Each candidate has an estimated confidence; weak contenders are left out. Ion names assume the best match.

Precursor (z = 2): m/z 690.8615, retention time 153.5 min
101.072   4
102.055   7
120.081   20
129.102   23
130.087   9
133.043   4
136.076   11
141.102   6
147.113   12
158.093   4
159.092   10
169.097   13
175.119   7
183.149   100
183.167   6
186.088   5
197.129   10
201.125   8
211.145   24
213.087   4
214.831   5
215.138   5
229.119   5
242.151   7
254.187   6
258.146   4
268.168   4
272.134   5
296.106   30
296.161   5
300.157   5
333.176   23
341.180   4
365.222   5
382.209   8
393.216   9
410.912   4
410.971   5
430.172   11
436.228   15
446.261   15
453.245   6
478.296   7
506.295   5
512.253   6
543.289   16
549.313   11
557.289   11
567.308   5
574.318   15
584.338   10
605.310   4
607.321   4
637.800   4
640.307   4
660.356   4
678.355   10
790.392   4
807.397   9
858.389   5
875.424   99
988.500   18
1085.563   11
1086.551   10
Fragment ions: 101.072 imm Q, 102.055 imm E, 129.102 y1-H2O, 130.087 y1-NH3, 147.113 y1, 159.092 imm W, 197.129 a2, 258.146 y2-H2O, 268.168 a3, 296.161 b3, 300.157 internal LGE, 333.176 y3, 393.216 b4, 430.172 internal WDQ, 446.261 y4, 506.295 b5, 512.253 internal PIWD, 543.289 y9^2, 557.289 y5-NH3, 574.318 y5, 640.307 internal PIWDQ, 807.397 b7, 858.389 y7-NH3, 875.424 y7, 988.500 y8, 1085.563 y9
Sequence: (pyro)-QIAPIWDQLGEK (99%)
Modified residues: cyclisation to pyroglutamate on the N-terminus; Calculated monoisotopic mass: 1379.7085 Da; Mass error: -0.0 ppm; Explained intensity: 47%; Cleavages seen: 7 of 11; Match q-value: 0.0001; Protein: Protein disulfide-isomerase (DPMN_032325, A0A9D4M3R1); Residues: 398-409; Observed mass: 1379.708 Da; Residues the ladder does not order: Q1-A3, W6-D7, G10-E11

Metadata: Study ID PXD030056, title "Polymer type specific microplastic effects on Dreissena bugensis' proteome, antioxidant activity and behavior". The sample was sourced from Dreissena rostriformis bugensis. Sample conditions: material: digestive gland. Proteolytic enzyme: trypsin. Instrument for these spectra: Q Exactive HF-X.